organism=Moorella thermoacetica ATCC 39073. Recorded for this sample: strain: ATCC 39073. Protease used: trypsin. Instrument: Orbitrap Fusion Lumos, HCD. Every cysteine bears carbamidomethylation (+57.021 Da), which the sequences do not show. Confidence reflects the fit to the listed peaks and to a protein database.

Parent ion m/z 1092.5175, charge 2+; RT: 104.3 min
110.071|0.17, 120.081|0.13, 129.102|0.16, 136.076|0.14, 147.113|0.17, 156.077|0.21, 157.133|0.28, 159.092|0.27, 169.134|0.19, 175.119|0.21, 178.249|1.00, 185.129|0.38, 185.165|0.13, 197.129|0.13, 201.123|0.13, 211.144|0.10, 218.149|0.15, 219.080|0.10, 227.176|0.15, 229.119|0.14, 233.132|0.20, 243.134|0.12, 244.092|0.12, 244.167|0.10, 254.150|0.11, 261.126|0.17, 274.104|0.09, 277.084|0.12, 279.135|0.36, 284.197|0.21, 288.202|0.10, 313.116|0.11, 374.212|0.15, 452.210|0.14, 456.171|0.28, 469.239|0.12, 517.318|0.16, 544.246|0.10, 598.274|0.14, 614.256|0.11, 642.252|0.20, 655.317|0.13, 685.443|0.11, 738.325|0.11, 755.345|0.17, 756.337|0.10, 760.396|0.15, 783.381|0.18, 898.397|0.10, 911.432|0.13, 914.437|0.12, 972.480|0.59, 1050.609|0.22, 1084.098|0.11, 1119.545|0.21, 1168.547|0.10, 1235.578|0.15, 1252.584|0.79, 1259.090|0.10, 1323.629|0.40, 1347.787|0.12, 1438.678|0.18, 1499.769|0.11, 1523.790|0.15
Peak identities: 156.077 [y1 +H], 598.274 [y4 +QQW], 898.397 [y6 +NW], 1252.584 [y10], 1323.629 [y11 +A], 227.176 [b2 +IL], 914.437 [b8-H2O], 469.239 [PSGLN internal], 655.317 [PSGLNW internal], 110.071 [immonium H], 159.092 [immonium W]
Best match: ILEM[+15.9949]ATWAPSGLNWQQWH
Certainty: likely
Close rivals: none